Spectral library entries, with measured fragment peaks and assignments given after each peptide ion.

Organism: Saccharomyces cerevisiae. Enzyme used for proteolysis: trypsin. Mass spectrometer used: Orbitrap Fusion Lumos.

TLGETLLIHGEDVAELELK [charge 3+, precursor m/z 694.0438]
1) 178.274(19)
2) 186.124(3)
3) 187.144(76) <a2>
4) 199.180(2)
5) 215.139(26) <b2>
6) 260.197(5) <y2>
7) 270.108(2) <int. GET-H2O>
8) 272.160(2) <b3>
9) 288.119(4) <int. GET>
10) 328.223(3) <int. TLL>
11) 341.181(2)
12) 346.248(2)
13) 373.208(2) <a4>
14) 383.192(4) <b4-H2O>
15) 389.239(4) <y3>
16) 398.240(2)
17) 401.203(5) <b4>
18) 486.291(3)
19) 502.324(3) <y4>
20) 514.287(5)
21) 534.643(2)
22) 563.314(2)
23) 620.314(10) <y11 2+>
24) 627.371(2)
25) 642.385(3)
26) 669.734(7)
27) 675.063(3)
28) 675.736(5)
29) 676.855(3) <y12 2+>
30) 682.835(2)
31) 688.041(4) <p-H2O 3+>
32) 702.403(3) <y6>
33) 711.707(3)
34) 733.398(3) <y13 2+>
35) 738.304(2)
36) 743.376(2)
37) 764.428(4)
38) 789.939(4) <y14 2+>
39) 790.441(9)
40) 801.474(2) <y7>
41) 832.910(2)
42) 840.463(13) <y15 2+>
43) 878.917(2)
44) 904.985(4) <y16 2+>
45) 915.475(3)
46) 924.489(4) <y17-H2O 2+>
47) 924.990(6) <y17-NH3 2+>
48) 933.495(100) <y17 2+>
49) 990.034(3) <y18 2+>
50) 990.538(5) <y18 2+ isotope>
51) 992.972(2)
52) 1032.067(2)
53) 1065.520(3)
54) 1067.060(2)
55) 1102.560(16) <y10>
56) 1207.600(2)
57) 1239.618(16) <y11>
58) 1352.701(4) <y12>
59) 1353.708(4) <y12 isotope>
60) 1365.673(4)
61) 1465.785(2) <y13>
62) 1477.745(2)
63) 1606.791(4)
64) 1810.210(2)
Chance of being right: 0.99

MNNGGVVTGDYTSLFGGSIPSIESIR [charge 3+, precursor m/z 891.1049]
1) 173.128(1)
2) 175.119(2) <y1>
3) 178.273(2)
4) 246.090(1) <b2>
5) 262.119(1) <int. FGG>
6) 274.103(1) <int. TGD>
7) 331.140(4)
8) 375.235(4) <y3>
9) 401.227(10) <y7 2+>
10) 427.219(1) <int. PSIE>
11) 444.224(2)
12) 457.769(1) <y8 2+>
13) 504.278(3) <y4>
14) 539.192(2)
15) 556.218(4) <b6-NH3>
16) 573.245(5) <b6>
17) 605.264(1)
18) 617.361(3) <y5>
19) 630.769(4)
20) 631.840(2) <y12 2+>
21) 638.260(1)
22) 639.774(4)
23) 655.287(4) <b7-NH3>
24) 671.282(2)
25) 672.314(4) <b7>
26) 696.316(5)
27) 704.394(4) <y6>
28) 705.322(2)
29) 738.327(1)
30) 756.336(2) <b8-NH3>
31) 773.361(2) <b8>
32) 778.855(2)
33) 783.436(2) <y7-H2O>
34) 784.421(1) <y7-NH3>
35) 801.446(100) <y7>
36) 807.866(1)
37) 870.386(1)
38) 879.391(1)
39) 885.436(2) <p-NH3 3+>
40) 914.530(8) <y8>
41) 926.928(2)
42) 944.378(1)
43) 945.409(4) <b10>
44) 1001.562(8) <y9>
45) 1058.583(14) <y10>
46) 1068.463(2)
47) 1097.595(3) <y11-H2O>
48) 1108.471(2) <b11>
49) 1115.605(33) <y11>
50) 1191.509(1) <b12-H2O>
51) 1209.518(2) <b12>
52) 1244.662(1) <y12-H2O>
53) 1260.527(1)
54) 1261.524(2)
55) 1262.673(16) <y12>
56) 1277.509(1)
57) 1278.539(7) <b13-H2O>
58) 1296.549(3) <b13>
59) 1375.757(1) <y13>
60) 1376.760(1) <y13 isotope>
61) 1391.621(3) <b14-H2O>
62) 1409.633(5) <b14>
63) 1462.788(1) <y14>
64) 1739.762(3) <b18-H2O>
Chance of being right: 0.99